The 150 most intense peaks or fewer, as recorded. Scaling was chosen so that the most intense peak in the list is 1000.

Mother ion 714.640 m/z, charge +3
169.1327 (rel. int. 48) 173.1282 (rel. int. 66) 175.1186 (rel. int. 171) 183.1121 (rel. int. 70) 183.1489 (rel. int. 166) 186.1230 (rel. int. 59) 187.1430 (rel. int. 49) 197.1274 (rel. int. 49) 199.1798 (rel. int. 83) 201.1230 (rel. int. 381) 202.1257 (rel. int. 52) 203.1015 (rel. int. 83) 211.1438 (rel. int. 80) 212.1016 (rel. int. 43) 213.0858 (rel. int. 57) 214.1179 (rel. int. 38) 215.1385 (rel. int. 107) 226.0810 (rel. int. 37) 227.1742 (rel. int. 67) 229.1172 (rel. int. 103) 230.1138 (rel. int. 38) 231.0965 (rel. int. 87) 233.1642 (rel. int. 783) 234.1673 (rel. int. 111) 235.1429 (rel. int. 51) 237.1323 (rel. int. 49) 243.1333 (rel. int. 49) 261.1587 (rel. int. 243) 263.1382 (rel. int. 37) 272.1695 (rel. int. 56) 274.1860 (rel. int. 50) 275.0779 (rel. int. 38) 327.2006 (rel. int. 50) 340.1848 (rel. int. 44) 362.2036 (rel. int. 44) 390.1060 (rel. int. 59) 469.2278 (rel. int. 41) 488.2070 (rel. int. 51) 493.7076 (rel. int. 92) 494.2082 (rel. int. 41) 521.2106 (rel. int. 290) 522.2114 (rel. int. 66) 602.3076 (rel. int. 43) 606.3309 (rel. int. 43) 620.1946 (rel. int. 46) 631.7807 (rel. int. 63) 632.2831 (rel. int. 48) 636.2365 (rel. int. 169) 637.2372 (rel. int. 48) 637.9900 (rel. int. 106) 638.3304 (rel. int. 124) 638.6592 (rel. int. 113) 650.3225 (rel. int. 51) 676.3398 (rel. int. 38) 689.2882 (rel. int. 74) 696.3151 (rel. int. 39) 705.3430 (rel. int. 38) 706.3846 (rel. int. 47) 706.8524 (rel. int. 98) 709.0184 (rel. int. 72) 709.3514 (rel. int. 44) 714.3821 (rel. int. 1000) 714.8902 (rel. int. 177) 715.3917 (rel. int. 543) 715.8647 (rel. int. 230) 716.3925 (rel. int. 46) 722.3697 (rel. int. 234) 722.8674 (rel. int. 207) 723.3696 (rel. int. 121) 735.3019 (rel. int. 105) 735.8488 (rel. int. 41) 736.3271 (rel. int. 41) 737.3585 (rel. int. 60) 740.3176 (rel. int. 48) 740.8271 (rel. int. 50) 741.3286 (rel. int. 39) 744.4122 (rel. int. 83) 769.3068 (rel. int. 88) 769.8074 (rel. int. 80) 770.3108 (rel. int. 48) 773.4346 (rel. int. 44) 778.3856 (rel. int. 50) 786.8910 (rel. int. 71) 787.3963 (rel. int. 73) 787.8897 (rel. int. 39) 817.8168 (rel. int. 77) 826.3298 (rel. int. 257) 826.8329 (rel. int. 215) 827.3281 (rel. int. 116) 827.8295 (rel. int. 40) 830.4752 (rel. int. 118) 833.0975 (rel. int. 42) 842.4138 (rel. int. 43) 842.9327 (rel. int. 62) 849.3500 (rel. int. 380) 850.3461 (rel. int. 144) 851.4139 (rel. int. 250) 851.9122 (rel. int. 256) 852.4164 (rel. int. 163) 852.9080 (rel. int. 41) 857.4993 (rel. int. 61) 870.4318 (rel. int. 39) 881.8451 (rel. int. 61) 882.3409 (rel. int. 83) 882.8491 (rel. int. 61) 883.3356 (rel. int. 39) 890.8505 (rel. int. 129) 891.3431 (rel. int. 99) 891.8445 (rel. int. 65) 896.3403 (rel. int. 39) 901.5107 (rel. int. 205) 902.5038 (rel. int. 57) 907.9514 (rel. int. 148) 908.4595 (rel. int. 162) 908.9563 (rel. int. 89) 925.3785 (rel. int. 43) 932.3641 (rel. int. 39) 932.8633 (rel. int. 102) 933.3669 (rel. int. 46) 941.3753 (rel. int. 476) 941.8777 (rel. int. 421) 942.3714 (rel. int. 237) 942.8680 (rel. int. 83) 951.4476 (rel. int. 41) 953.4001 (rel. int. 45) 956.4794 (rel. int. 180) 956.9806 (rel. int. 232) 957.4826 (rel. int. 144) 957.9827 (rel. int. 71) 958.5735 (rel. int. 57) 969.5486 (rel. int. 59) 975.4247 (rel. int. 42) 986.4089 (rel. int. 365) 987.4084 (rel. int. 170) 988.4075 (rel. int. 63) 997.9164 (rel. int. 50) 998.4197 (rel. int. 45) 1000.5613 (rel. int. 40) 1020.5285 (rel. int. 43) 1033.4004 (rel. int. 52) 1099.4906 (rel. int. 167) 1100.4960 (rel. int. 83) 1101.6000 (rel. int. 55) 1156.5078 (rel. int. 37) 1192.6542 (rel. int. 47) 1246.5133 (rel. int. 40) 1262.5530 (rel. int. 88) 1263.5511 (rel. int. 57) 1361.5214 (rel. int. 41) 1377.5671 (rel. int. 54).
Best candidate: FLTENC(cam)DYLHNVDC(cam)GER [high, 99%]
Modified residues: carbamidomethylation on C6 and carbamidomethylation on C14 | Formula: C89H132N26O32S2 | Theoretical neutral mass: 2140.8942 Da | Share of listed intensity explained: 45% | Backbone bonds with an ion: 14 of 16 | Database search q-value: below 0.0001 | Neutral mass: 2140.898 Da
Peak labels:
175.1186	y1+
186.1230	internal NV-CO
187.1430	internal LT-CO
197.1274	internal LT-H2O
203.1015	internal TE-CO
213.0858	internal TE-H2O
214.1179	internal NV
215.1385	internal LT
231.0965	internal TE
233.1642	a2+
234.1673	a2+ isotope
261.1587	b2+
275.0779	internal NC(cam)
362.2036	b3+
390.1060	internal NC(cam)D
493.7076	y8++
494.2082	y8++ isotope
521.2106	y4+
522.2114	y4+ isotope
631.7807	y10++
632.2831	y10++ isotope
636.2365	y5+
637.2372	y5+ isotope
689.2882	y11++
735.3019	y6+
769.3068	y12++
769.8074	y12++ isotope
770.3108	y12++ 2nd isotope
817.8168	y13-NH3++
826.3298	y13++
826.8329	y13++ isotope
827.3281	y13++ 2nd isotope
827.8295	y13++ 3rd isotope
849.3500	y7+
850.3461	y7+ isotope
881.8451	y14-H2O++
882.3409	y14-NH3++
882.8491	y14-NH3++ isotope
890.8505	y14++
932.3641	y15-H2O++
932.8633	y15-NH3++
933.3669	y15-NH3++ isotope
941.3753	y15++
941.8777	y15++ isotope
942.3714	y15++ 2nd isotope
942.8680	y15++ 3rd isotope
986.4089	y8+
987.4084	y8+ isotope
988.4075	y8+ 2nd isotope
997.9164	y16++
998.4197	y16++ isotope
1099.4906	y9+
1100.4960	y9+ isotope
1262.5530	y10+
1263.5511	y10+ isotope
1377.5671	y11+

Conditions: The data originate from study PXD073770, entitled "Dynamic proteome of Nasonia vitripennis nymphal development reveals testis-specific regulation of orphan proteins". Organism: Nasonia vitripennis. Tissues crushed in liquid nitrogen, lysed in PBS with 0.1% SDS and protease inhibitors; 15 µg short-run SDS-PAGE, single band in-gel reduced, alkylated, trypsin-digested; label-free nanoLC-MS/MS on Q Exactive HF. Digestion was done with trypsin. The mass spectrometer was Q Exactive HF.